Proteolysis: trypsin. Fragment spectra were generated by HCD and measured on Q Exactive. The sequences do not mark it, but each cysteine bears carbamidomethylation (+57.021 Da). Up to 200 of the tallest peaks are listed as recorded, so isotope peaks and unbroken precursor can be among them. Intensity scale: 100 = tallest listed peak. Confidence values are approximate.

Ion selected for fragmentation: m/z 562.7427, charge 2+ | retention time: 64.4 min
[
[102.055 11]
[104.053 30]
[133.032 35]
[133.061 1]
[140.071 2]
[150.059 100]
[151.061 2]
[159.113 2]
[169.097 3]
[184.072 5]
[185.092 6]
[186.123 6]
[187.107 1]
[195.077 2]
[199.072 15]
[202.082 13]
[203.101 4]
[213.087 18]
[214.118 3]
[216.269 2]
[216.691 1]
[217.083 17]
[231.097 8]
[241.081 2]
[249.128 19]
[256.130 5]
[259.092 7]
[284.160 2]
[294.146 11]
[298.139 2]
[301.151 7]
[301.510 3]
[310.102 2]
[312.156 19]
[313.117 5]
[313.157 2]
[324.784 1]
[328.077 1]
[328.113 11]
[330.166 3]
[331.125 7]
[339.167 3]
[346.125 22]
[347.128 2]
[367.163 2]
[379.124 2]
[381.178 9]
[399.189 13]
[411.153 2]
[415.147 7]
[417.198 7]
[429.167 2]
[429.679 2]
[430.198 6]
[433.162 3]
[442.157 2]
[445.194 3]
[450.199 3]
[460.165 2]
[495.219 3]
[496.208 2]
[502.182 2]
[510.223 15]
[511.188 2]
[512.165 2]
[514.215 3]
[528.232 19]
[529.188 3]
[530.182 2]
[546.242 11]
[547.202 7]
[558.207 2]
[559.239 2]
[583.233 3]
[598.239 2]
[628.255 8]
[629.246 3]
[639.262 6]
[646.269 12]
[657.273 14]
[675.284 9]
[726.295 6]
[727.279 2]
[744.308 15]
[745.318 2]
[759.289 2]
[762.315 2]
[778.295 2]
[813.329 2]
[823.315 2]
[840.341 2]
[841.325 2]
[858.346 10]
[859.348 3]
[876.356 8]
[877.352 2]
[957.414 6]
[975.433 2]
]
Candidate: ETVSEESNVM
ID confidence: 99%
Formula: C44H73N11O21S | Calculated monoisotopic mass: 1123.4703 Da | Share of listed intensity explained: 69% | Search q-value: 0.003 | Measured neutral mass: 1123.471 Da | Peptide ends: one end was not made by the enzyme | Order not shown by the fragments: E1-T2
Identified fragments: 150.059 = y1; 249.128 = y2; 450.199 = y4; 231.097 = b2; 330.166 = b3; 417.198 = b4; 546.242 = b5; 675.284 = b6; 762.315 = b7; 876.356 = b8; 975.433 = b9; 778.295 = y7-NH3; 213.087 = b2-H2O; 312.156 = b3-H2O; 399.189 = b4-H2O; 528.232 = b5-H2O; 657.273 = b6-H2O; 744.308 = b7-H2O; 858.346 = b8-H2O; 957.414 = b9-H2O; 102.055 = a1; 203.101 = a2; 159.113 = internal-VS-CO; 169.097 = internal-VS-H2O; 184.072 = internal-SN-H2O; 186.123 = internal-NV-CO; 187.107 = internal-VS; 199.072 = internal-SE-H2O; 202.082 = internal-SN; 214.118 = internal-NV; 217.083 = internal-SE; 241.081 = internal-EE-H2O; 259.092 = internal-EE; 301.151 = internal-SNV; 313.117 = internal-ESN-H2O; 328.113 = internal-SEE-H2O; 331.125 = internal-ESN; 346.125 = internal-SEE; 445.194 = internal-VSEE; 460.165 = internal-EESN; 104.053 = imm(M); 151.061 = y1 isotope; 313.157 = b3-H2O isotope; 347.128 = internal-SEE isotope; 745.318 = b7-H2O isotope; 859.348 = b8-H2O isotope; 877.352 = b8 isotope